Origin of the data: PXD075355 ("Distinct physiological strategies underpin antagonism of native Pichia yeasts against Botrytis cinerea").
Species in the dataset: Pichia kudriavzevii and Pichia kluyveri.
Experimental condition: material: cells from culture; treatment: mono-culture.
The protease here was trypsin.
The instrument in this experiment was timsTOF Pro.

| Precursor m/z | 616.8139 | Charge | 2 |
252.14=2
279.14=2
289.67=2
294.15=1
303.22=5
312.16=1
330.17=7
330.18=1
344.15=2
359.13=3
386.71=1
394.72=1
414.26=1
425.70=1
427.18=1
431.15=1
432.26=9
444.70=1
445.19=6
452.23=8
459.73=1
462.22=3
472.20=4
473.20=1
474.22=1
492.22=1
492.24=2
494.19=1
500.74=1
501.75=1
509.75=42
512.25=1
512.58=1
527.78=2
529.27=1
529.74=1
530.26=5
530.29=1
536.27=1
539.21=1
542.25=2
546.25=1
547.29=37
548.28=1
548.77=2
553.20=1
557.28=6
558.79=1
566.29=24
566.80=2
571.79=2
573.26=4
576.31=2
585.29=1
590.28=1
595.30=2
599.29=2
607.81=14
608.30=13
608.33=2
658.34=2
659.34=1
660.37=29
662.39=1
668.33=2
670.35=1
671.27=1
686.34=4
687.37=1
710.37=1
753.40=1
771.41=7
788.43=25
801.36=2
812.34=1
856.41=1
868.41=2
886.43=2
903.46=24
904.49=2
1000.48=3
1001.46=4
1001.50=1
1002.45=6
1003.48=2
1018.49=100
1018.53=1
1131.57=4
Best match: TLDDQIDEKR
Certainty: high
PTMs: none | Precursor mass error: +7.1 ppm | Intensity explained: 82% | Backbone bonds with an ion: 8 of 9 | Order not fixed by the main ion series: K9-R10
Peak annotations: 303.22 y2 | 432.26 y3 | 547.29 y4 | 660.37 y5 | 788.43 y6 | 394.72 y6 2+ | 903.46 y7 | 452.23 y7 2+ | 1018.49 y8 | 509.75 y8 2+ | 1131.57 y9 | 566.29 y9 2+ | 330.17 b3 | 445.19 b4 | 573.26 b5 | 686.34 b6 | 801.36 b7 | 530.26 y4-NH3 | 771.41 y6-NH3 | 886.43 y7-NH3 | 1000.48 y8-H2O | 1001.46 y8-NH3 | 500.74 y8-H2O 2+ | 557.28 y9-H2O 2+ | 427.18 b4-H2O | 668.33 b6-H2O | 658.34 a6 | 607.81 precursor-H2O 2+ | 608.30 precursor-NH3 2+ | 344.15 int. LDD | 472.20 int. LDDQ